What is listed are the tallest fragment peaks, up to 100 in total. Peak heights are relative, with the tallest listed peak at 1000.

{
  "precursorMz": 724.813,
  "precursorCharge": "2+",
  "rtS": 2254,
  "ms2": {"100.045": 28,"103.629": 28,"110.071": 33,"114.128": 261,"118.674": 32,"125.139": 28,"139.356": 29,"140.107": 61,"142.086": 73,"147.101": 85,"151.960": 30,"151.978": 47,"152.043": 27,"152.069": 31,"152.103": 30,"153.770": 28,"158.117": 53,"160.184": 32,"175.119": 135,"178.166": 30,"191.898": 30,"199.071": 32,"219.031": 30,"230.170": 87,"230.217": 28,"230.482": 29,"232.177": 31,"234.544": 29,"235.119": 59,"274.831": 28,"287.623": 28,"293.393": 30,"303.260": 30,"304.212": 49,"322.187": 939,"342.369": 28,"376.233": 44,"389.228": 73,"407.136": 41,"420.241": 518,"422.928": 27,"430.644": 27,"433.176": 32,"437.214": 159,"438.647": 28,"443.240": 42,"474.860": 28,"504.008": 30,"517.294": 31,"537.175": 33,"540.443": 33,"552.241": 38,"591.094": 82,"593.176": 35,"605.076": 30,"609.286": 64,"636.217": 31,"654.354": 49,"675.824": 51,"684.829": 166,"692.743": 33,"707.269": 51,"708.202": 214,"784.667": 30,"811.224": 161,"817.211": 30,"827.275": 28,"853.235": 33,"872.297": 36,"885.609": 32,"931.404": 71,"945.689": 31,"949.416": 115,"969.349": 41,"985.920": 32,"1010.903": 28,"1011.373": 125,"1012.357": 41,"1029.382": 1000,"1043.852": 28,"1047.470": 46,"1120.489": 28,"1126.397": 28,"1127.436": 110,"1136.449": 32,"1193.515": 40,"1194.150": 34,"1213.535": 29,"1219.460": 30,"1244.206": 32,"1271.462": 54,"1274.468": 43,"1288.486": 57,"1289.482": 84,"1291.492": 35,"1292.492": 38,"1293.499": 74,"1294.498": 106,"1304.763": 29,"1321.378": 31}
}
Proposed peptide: [+304.2071]-DPHY[+79.9663]DDFR (99%)
Modifications: a TMTpro tag on the N-terminus and phosphorylation on Y4
Chemical formula: C55[13C]7H87N14[15N]2O22P
Calculated mass: 1447.6094 Da
Share of listed intensity explained: 48%
Cleavages seen: 7 of 7
Protein: Lipolysis-stimulated lipoprotein receptor (LSR, Q86X29)
Observed mass: 1447.611 Da
Order taken from the database: none
Assigned peaks:
110.071,immonium H
175.119,y1
235.119,PH internal
322.187,y2
420.241,b1
437.214,y3
517.294,b2
552.241,y4
593.176,PHY[+79.9663]D internal
654.354,b3
675.824,prec-H3PO4^2
708.202,PHY[+79.9663]DD internal
1011.373,y7-H2O
1012.357,y7-NH3
1029.382,y7
1127.436,b6

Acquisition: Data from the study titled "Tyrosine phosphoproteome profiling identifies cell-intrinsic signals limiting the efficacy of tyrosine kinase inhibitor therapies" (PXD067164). Source organism: Homo sapiens. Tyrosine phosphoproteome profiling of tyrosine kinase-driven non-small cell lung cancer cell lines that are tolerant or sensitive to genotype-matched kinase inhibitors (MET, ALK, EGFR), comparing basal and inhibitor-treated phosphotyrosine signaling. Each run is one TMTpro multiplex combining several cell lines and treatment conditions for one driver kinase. Conditions of this sample: material: cultured cancer cells; medium: RPMI-1640 with 10% FBS; extract: phosphotyrosine peptide immunoprecipitation then Fe-NTA enrichment. Digested with trypsin. For these measurements the instrument was Orbitrap Exploris 480 and fragmentation was done by HCD.